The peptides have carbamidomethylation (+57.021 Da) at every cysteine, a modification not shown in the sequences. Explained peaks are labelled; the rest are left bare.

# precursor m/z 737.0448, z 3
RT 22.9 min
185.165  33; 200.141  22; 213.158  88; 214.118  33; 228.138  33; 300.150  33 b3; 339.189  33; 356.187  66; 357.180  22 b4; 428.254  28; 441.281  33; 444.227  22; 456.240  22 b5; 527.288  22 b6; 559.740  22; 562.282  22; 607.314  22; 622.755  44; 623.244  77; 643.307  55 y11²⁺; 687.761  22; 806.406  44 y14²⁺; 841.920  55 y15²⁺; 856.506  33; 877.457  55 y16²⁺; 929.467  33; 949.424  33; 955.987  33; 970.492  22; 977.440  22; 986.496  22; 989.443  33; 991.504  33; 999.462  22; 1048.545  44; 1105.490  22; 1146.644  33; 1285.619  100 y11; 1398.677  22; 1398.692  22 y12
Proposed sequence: IDAGVAANVIPAHAEAQCFVR, probability 0.90
Molecular formula: C96H153N29O29S | Calculated mass: 2208.1110 Da | Mass error: +0.7 ppm | Matched intensity: 30% | Backbone bonds with an ion: 7 of 20 | Neutral mass: 2208.113 Da | Order not shown by the fragments: I1-A3, N8-V9, P11-R21

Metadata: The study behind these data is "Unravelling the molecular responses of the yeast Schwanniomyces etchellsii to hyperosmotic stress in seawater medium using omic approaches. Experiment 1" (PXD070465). The digesting enzyme was trypsin. The mass spectrometer was TripleTOF 6600+.